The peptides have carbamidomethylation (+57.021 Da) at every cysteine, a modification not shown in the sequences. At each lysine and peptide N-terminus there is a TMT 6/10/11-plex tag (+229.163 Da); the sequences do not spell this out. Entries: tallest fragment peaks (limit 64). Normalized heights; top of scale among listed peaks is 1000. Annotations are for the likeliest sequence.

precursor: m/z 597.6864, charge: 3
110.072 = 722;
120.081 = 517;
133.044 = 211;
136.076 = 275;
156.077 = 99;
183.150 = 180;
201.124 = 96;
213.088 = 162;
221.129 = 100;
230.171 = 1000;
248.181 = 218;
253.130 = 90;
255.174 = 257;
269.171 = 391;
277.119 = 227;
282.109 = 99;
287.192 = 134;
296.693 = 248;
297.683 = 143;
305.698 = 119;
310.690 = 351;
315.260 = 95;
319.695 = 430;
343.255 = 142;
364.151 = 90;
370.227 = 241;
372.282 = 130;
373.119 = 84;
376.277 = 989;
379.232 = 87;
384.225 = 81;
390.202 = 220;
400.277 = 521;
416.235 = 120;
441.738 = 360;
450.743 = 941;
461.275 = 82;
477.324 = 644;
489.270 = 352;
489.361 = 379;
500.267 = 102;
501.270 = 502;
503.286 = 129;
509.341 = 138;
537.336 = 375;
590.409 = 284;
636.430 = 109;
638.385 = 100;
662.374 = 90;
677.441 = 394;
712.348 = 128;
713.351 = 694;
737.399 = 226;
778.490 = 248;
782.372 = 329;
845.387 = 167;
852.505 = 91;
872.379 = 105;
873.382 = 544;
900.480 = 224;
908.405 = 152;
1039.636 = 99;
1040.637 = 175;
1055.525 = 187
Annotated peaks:
230.171: tag ion
376.277: y1
450.743: b6++
110.072: imm H
477.324: y2
400.277: b2
120.081: imm F
319.695: b4++
677.441: y4
269.171: b3++
537.336: b3
441.738: b6-H2O++
310.690: b4-H2O++
590.409: y3
778.490: y5
900.480: b6
509.341: a3
287.192: b1
372.282: a2
638.385: b4
201.124: internal SL
364.151: internal TFN[+0.9840]
384.225: b5-H2O++
Top candidate: GLHTFN[+0.9840]LTSLTK
P(correct): 99%
Precursor error: +1.7 ppm
Intensity explained: 53%
From protein: Bone morphogenetic protein 3 (Bmp3, Q8BHE5)
Protein positions: 110-121
Neutral mass: 1790.037 Da

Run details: The sample under study is from Mus musculus. Sample details: strain: C57BL/6J; material: pancreatic islets.